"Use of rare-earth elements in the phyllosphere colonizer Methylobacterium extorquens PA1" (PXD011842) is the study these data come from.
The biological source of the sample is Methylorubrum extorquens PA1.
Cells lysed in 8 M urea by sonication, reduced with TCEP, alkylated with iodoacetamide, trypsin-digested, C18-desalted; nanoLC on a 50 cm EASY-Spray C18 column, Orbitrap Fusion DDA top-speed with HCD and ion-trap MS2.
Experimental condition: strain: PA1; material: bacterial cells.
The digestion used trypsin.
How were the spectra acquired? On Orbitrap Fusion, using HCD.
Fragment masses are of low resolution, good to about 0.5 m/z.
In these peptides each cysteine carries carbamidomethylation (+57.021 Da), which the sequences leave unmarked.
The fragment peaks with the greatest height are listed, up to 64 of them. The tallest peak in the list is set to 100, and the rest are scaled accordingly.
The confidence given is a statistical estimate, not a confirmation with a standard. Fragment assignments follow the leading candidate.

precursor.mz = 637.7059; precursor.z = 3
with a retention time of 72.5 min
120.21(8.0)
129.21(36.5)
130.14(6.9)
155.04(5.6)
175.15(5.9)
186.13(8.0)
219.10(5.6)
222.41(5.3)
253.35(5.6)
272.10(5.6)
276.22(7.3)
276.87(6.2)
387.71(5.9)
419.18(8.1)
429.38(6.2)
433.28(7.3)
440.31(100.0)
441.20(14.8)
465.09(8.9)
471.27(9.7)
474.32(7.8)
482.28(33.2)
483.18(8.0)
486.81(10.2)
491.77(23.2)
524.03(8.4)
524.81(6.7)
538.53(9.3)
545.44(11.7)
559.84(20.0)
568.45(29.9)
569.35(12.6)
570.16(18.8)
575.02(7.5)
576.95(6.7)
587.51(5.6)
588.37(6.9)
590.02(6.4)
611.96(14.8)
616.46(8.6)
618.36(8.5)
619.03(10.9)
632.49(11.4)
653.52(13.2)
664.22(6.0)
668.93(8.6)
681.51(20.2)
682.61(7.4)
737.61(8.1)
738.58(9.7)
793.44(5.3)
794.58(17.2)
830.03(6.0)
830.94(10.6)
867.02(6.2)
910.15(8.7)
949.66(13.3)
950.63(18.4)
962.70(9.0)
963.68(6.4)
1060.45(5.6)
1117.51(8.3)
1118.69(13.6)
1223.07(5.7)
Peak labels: y1 +R 175.15 | y2 +P 272.10 | y4 +PA 440.31 | y5 +K 568.45 | y6 +L 681.51 | y7 +L 794.58 | y8++ +A 433.28 | y9 +P 962.70 | y9++ 482.28 | y10++ +L 538.53 | y11++ +F 611.96 | y12++ +I 668.93 | b3 +FGA 276.22 | b8 949.66 | b10 +PA 1117.51 | y13+++ or b13+++ 491.77 | b9++ or b14+++ 524.03 | y4 13C 441.20 | y5 13C 569.35 | y6 13C 682.61 | y9 13C 963.68
Matches:
1. FGAYHIFLPALLKPAPR (confidence 0.99)
PTMs: none | Formula: C95H143N23O19 | Monoisotopic mass: 1910.0931 Da | Error: +1.5 ppm | Cleavages seen: 12 of 16 | Measured neutral mass: 1910.096 Da | Residues the ladder does not order: F1-A3, Y4-H5, P14-A15